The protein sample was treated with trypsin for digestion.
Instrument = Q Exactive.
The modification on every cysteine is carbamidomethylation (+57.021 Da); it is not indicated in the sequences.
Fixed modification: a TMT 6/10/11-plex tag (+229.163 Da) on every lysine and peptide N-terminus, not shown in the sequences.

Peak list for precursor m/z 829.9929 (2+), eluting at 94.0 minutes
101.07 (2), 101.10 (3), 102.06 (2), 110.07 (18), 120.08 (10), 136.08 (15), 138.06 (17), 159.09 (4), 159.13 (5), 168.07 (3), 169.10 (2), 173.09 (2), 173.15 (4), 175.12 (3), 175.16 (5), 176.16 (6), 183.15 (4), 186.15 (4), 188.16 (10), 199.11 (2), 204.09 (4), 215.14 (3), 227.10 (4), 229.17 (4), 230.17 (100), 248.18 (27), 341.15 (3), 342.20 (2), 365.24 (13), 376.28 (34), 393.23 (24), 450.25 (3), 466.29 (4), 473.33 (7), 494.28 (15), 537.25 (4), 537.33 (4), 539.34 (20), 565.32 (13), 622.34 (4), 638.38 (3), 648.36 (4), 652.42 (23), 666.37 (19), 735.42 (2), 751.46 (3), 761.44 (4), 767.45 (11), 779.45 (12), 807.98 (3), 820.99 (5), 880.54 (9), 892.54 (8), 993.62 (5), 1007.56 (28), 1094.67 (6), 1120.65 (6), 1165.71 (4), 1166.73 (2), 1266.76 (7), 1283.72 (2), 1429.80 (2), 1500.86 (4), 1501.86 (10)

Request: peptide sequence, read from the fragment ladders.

The precursor at m/z 829.9929, charge 2+, has a neutral mass of 1657.971 Da.

y series, reading in from the C-terminus, initial value water plus a proton (19.018):
y1 376.28: +357.26 = K(+229.16)
y2 539.34: +163.06 = Y
y3 652.42: +113.08 = L/I
y4 767.45: +115.03 = D
y5 880.54: +113.09 = L/I
y6 993.62: +113.08 = L/I
y7 1094.67: +101.05 = T
y8 1165.71: +71.04 = A
y9 1266.76: +101.05 = T
Gap from the last y ion to MH+: 392.22 = Y with the terminal +229.16

b ladder, read from the N-terminal end, beginning with a proton (1.007):
b1 393.23: +392.22 = Y with the terminal +229.16
b2 494.28: +101.05 = T
b3 565.32: +71.04 = A
b4 666.37: +101.05 = T
b5 779.45: +113.08 = L/I
b6 892.54: +113.09 = L/I
b7 1007.56: +115.02 = D
b8 1120.65: +113.09 = L/I
b9 1283.72: +163.07 = Y
Last b -> MH+ - H2O (whole peptide): 357.25 = K(+229.16)

Peptide: YTATLLDIYK | calculated mass: 1657.970 Da. These steps cannot tell L from I.

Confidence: 0.99
Matched peaks:
m/z 376.28: y1
m/z 539.34: y2
m/z 652.42: y3
m/z 767.45: y4
m/z 880.54: y5
m/z 993.62: y6
m/z 1094.67: y7
m/z 1165.71: y8
m/z 1266.76: y9
m/z 393.23: b1
m/z 494.28: b2
m/z 565.32: b3
m/z 666.37: b4
m/z 779.45: b5
m/z 892.54: b6
m/z 1007.56: b7
m/z 1120.65: b8
m/z 1283.72: b9
m/z 648.36: b4-H2O
m/z 761.44: b5-H2O
m/z 365.24: a1
m/z 466.29: a2
m/z 638.38: a4
m/z 751.46: a5
m/z 820.99: prec-H2O++
m/z 173.09: int. TA
m/z 215.14: int. TL
m/z 342.20: int. LLD
m/z 136.08: imm. Y
m/z 230.17: cleaved tag